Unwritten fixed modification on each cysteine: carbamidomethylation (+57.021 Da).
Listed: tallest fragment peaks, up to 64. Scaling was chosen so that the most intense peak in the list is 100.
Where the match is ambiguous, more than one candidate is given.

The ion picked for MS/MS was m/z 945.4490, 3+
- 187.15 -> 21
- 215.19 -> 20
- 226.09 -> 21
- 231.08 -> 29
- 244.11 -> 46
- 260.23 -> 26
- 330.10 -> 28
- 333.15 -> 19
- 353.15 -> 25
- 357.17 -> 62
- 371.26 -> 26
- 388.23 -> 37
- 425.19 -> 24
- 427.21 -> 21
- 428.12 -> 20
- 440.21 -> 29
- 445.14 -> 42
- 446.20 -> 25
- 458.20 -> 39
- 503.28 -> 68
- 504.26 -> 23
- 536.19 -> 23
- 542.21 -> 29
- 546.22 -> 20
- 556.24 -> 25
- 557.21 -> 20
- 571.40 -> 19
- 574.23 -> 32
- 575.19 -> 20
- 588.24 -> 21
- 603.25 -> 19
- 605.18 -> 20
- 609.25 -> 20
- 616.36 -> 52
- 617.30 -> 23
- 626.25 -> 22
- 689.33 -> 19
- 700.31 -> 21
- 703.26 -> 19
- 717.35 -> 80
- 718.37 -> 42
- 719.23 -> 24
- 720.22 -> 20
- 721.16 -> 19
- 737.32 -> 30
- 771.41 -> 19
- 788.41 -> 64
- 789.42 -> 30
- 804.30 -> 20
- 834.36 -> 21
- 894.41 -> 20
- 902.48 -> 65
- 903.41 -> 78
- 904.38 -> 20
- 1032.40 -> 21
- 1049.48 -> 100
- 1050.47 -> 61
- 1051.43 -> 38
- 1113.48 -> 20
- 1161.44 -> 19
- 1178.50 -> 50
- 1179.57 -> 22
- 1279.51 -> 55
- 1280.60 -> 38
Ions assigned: {"y2": 260.23, "b3": 330.10, "y3": 388.23, "b4-H2O": 427.21, "b4": 445.14, "y4": 503.28, "y4 isotope": 504.26, "a5": 546.22, "b5-H2O": 556.24, "b5": 574.23, "y5": 616.36, "y5 isotope": 617.30, "y6-NH3": 700.31, "y6": 717.35, "y6 isotope": 718.37, "b6": 737.32, "y7-NH3": 771.41, "y7": 788.41, "y7 isotope": 789.42, "y8": 902.48, "y9 or y18^2+": 1049.48, "y10": 1178.50, "y10 isotope": 1179.57, "y11": 1279.51, "y11 isotope": 1280.60}
Proposed peptide: NSQDEYTFTINELTEFNATLDQIK [very high]
Modified residues: none
Calculated mass: 2833.3294 Da
Mass error: -1.5 ppm
Bonds covered: 13 of 23
Protein: Peptidase-like (Tery_1892, Q114C6)
Protein positions: 518-541
Protein's organism: Trichodesmium erythraeum
Order not fixed by the main ion series: N1-Q3, T7-L13, E15-F16, I23-K24

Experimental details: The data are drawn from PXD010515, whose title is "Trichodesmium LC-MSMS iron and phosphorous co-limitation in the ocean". The sample under study is from Trichodesmium erythraeum IMS101. Recorded for this sample: strain: IMS101. Proteins were cut into peptides with trypsin. Instrument | Orbitrap Fusion. Fragment m/z values are accurate only to about 0.5.